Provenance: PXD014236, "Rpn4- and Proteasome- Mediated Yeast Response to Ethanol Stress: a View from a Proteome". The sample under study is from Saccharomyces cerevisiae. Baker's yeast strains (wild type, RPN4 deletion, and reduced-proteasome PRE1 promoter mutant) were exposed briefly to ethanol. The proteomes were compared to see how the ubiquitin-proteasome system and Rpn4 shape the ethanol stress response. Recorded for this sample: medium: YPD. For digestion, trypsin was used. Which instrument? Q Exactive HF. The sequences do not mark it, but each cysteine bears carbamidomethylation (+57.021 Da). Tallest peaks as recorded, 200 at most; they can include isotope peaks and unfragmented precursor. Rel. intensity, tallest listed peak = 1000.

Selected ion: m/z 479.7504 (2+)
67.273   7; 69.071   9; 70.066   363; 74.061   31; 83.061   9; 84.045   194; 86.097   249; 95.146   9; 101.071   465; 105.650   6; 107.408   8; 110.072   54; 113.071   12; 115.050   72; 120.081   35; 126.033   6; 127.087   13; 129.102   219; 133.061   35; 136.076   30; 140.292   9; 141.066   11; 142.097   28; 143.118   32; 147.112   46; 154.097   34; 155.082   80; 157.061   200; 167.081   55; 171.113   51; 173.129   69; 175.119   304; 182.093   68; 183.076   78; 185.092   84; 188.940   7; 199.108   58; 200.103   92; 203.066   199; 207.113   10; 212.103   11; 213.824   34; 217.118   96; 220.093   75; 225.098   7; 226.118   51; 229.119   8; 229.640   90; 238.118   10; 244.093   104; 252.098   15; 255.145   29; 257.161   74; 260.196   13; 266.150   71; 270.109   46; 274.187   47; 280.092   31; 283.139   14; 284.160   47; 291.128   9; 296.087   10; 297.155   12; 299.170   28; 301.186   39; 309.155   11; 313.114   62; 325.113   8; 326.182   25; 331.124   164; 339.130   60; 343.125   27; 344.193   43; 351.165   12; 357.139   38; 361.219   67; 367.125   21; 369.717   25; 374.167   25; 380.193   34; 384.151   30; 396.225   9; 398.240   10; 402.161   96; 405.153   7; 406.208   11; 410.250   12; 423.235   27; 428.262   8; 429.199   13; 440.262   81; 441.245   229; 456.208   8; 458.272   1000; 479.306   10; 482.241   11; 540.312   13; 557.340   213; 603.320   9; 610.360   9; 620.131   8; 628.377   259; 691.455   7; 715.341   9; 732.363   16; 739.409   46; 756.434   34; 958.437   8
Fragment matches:
Imm-P	70.066
Imm-Q-17	84.045
Imm-Q	101.071
int(AV-28)	143.118
int(PS-18)	167.081
int(AV)	171.113
y(1)	175.119
int(PS)	185.092
int(QA)	200.103
b(2)	203.066
y(4)^2+	229.640
int(DQ)	244.093
y(2)-17	257.161
int(VPS-18)	266.150
y(2)	274.187
int(VPS)	284.160
int(QAV)	299.170
b(3)-18	313.114
b(3)	331.124
y(3)-17	344.193
y(3)	361.219
y(7)-18^2+	369.717
a(4)	374.167
b(4)-18	384.151
int(QAVP)	396.225
b(4)	402.161
y(4)-18	440.262
y(4)-17	441.245
y(4)	458.272
y(5)-17	540.312
y(5)	557.340
y(6)-18	610.360
y(6)	628.377
y(7)-17	739.409
y(7)	756.434
Putative peptide: SDQAVPSVR, 99%
Elemental formula: C39H67N13O15; Precursor error: -1.8 ppm; Bond coverage: 7 of 8; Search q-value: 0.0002; Taxon: Saccharomyces cerevisiae; Precursor neutral mass: 957.486 Da; Residues the ladder does not order: S1-D2